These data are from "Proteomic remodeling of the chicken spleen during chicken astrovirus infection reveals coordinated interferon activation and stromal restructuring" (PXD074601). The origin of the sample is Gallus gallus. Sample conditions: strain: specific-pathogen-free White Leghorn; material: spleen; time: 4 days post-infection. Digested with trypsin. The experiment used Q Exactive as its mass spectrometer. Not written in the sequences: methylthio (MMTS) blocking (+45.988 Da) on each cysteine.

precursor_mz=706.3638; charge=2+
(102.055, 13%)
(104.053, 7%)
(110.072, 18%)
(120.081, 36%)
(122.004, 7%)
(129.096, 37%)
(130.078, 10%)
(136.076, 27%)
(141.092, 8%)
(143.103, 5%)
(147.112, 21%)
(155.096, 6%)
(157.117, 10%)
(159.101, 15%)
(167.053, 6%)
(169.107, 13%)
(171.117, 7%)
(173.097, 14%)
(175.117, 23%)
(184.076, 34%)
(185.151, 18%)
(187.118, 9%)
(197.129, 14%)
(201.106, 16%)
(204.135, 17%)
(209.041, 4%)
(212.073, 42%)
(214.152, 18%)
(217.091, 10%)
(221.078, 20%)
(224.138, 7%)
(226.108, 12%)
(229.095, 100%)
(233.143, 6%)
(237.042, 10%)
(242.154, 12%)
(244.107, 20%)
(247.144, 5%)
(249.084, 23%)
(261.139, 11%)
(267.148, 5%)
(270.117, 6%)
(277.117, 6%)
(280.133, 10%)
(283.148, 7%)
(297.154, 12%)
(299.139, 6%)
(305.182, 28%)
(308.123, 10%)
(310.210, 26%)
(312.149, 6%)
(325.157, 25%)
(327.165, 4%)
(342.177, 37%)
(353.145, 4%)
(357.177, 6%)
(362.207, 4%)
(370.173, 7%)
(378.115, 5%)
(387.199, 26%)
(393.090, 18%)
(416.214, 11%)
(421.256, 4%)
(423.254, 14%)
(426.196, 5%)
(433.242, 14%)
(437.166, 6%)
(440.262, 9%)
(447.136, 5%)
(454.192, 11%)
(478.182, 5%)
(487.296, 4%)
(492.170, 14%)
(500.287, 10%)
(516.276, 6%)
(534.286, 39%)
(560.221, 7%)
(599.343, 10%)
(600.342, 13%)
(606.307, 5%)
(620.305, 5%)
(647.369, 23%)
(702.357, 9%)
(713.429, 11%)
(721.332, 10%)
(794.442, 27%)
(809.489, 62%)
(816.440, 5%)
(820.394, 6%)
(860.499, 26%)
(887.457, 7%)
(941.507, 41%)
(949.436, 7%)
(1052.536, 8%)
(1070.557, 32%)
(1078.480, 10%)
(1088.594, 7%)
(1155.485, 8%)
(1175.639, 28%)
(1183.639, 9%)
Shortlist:
1. NNLEFFLTQTGK (confidence 99%)
Molecular formula: C64H98N16O20; Monoisotopic mass: 1410.7143 Da; Intensity explained: 34%; Backbone bonds with an ion: 10 of 11; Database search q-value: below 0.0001; Protein match: Fatty acid synthase (FASN, P12276); Measured neutral mass: 1410.713 Da
Peaks accounted for: 229.095 (b2), 941.507 (y8), 534.286 (y5), 342.177 (b3), 120.081 (F immonium), 1070.557 (y9), 305.182 (y3), 794.442 (y7), 325.157 (b3-17), 647.369 (y6), 147.112 (y1), 204.135 (y2), 433.242 (y4), 102.055 (E immonium), 454.192 (b4-17), 416.214 (y4-17), 1183.639 (y10), 1052.536 (y9-18), 357.177 (NLE internal), 516.276 (y5-18), 362.207 (FLT internal)